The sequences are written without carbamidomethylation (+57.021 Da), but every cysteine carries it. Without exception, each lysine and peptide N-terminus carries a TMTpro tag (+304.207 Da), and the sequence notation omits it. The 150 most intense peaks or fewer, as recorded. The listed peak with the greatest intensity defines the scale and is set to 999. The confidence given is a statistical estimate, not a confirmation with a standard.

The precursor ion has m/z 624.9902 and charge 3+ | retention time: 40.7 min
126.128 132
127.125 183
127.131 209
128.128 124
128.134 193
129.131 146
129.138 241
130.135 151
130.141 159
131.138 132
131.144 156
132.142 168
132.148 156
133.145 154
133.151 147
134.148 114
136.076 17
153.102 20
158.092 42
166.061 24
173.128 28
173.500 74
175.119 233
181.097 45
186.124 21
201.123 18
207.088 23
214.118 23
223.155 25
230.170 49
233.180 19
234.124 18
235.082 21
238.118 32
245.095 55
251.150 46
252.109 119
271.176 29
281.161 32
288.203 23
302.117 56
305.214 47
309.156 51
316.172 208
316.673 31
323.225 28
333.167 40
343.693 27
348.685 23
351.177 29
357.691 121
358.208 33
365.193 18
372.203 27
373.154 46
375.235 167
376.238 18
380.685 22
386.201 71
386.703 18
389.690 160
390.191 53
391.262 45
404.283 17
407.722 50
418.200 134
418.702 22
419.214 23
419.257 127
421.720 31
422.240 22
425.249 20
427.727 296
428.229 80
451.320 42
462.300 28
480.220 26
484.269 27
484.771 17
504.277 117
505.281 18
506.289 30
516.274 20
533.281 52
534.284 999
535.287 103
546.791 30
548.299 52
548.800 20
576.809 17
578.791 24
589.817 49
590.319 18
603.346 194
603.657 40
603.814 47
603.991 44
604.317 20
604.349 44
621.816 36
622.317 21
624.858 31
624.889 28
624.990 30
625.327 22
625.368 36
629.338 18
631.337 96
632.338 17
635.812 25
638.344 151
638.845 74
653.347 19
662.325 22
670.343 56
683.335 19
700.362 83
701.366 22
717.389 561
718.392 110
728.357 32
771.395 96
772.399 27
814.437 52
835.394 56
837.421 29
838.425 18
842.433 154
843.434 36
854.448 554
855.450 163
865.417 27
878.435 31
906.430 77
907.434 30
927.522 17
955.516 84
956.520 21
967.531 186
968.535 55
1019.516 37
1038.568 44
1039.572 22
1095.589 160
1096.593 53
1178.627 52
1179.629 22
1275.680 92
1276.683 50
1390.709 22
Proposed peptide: NDPM(ox)GAIHNVESLR
Match confidence: 99%
Mods: oxidation on M4 | Theoretical neutral mass: 1871.9484 Da | Error: +0.2 ppm | Backbone bonds with an ion: 13 of 13 | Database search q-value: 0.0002 | Protein: Mitochondrial chaperone BCS1 (Bcs1l, A6JVV4) | Protein positions: 405-418 | Protein's organism: Rattus norvegicus | Observed mass: 1871.949 Da | Residues the ladder does not order: none
Labelled peaks: 126.13 tag reporter, 127.13 tag reporter, 127.13 tag reporter, 128.13 tag reporter, 128.13 tag reporter, 129.13 tag reporter, 129.14 tag reporter, 130.14 tag reporter, 130.14 tag reporter, 131.14 tag reporter, 131.14 tag reporter, 132.14 tag reporter, 132.15 tag reporter, 133.15 tag reporter, 133.15 tag reporter, 134.15 tag reporter, 158.09 y1-NH3, 173.13 internal SL-CO, 175.12 y1, 186.12 internal NV-CO, 201.12 internal SL, 214.12 internal NV, 223.16 internal IH-CO, 245.10 internal PM(ox), 251.15 internal IH, 252.11 internal HN, 271.18 y2-NH3, 288.20 y2, 302.12 internal PM(ox)G, 305.21 whole tag, 351.18 internal HNV, 358.21 y3-NH3, 365.19 internal IHN, 373.15 internal PM(ox)GA, 375.24 y3, 376.24 y3 13C, 391.26 a1, 419.21 y7-NH3²⁺, 419.26 b1, 427.73 y7²⁺, 428.23 y7²⁺ 13C, 480.22 internal HNVE, 484.27 y8²⁺, 484.77 y8²⁺ 13C, 504.28 y4, 505.28 y4 13C, 506.29 a2, 516.27 b2-H2O, 534.28 b2, 535.29 b2 13C, 548.30 y10²⁺, 548.80 y10²⁺ 13C, 578.79 b8²⁺, 589.82 y11-CH4SO²⁺, 590.32 y11-CH4SO²⁺ 13C, 603.35 y5, 603.66 precursor-CH4SO³⁺, 603.99 precursor-CH4SO³⁺ 13C, 621.82 y11²⁺, 622.32 y11²⁺ 13C, 624.99 precursor³⁺, 625.33 precursor³⁺ 13C, 631.34 b3, 632.34 b3 13C, 635.81 b9²⁺, 638.34 y12-CH4SO²⁺, 638.85 y12-CH4SO²⁺ 13C, 670.34 y12²⁺, 700.36 y6-NH3, 701.37 y6-NH3 13C, 717.39 y6, 718.39 y6 13C, 771.40 b5-CH4SO, 772.40 b5-CH4SO 13C, 835.39 b5, 837.42 y7-NH3, 838.43 y7-NH3 13C, 842.43 b6-CH4SO, 843.43 b6-CH4SO 13C, 854.45 y7, 855.45 y7 13C, 878.44 a6, 906.43 b6, 907.43 b6 13C, 955.52 b7-CH4SO, 956.52 b7-CH4SO 13C, 967.53 y8, 968.54 y8 13C, 1019.52 b7, 1038.57 y9, 1039.57 y9 13C, 1095.59 y10, 1096.59 y10 13C, 1178.63 y11-CH4SO, 1179.63 y11-CH4SO 13C, 1275.68 y12-CH4SO, 1276.68 y12-CH4SO 13C, 1390.71 y13-CH4SO

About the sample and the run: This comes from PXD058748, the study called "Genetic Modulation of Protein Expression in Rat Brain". Species of origin: Rattus norvegicus. Protease used: trypsin. Instrument: Orbitrap Fusion; fragmentation: HCD.